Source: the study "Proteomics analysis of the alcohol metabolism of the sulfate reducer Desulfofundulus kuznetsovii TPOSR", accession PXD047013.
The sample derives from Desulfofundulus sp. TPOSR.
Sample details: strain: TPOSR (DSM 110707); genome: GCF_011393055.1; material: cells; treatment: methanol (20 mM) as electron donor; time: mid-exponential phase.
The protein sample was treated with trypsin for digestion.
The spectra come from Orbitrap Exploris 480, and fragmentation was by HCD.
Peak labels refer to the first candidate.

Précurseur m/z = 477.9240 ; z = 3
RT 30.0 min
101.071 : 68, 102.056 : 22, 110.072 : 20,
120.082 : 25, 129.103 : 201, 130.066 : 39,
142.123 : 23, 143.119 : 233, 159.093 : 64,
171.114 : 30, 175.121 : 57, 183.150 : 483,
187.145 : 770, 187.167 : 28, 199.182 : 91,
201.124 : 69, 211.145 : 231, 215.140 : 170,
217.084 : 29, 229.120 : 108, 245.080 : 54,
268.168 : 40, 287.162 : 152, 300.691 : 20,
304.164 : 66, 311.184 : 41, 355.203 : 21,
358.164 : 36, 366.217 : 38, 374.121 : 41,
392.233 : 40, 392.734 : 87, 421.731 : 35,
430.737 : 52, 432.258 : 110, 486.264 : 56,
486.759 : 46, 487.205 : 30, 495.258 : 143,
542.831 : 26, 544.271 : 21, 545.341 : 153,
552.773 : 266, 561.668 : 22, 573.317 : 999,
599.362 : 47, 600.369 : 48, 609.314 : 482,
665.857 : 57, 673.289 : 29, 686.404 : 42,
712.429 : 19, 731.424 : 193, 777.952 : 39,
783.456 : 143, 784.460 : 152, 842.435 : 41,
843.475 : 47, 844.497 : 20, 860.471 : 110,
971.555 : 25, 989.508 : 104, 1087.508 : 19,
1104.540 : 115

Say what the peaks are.
a2 187.145, y9++ 609.314, y8++ 552.773, y5 731.424, b2 215.140, y4 545.341, y7++ 495.258, y8 1104.540, y3 432.258, y6 860.471, int. LD 229.120, y7 989.508, int. LD-CO 201.124, y2 304.164, imm(W) 159.093, y1 175.121, y10++ 665.857, int. DE 245.080, y6++ 430.737, int. DEE 374.121, y5++ 366.217, int. LDE 358.164, y6-H2O++ 421.731, int. LDEE 487.205, int. DE-CO 217.084, imm(E) 102.056, y8-NH3 1087.508

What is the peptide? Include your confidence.
TLLDEEWLKER, probability 99%

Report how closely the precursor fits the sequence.
We calculate m/z 477.9208, so the error is +6.7 ppm.

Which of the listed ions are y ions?
y1, y2, y3, y4, y5, y6, y7, y8, y9 and y10.

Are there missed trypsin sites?
1, after K9.

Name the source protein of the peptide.
tRNA nucleotidyltransferase (CCA-adding enzyme) (SAMN02745219_01993, A0A1M6HEQ0, Desulfofundulus thermosubterraneus), residues 797 to 807.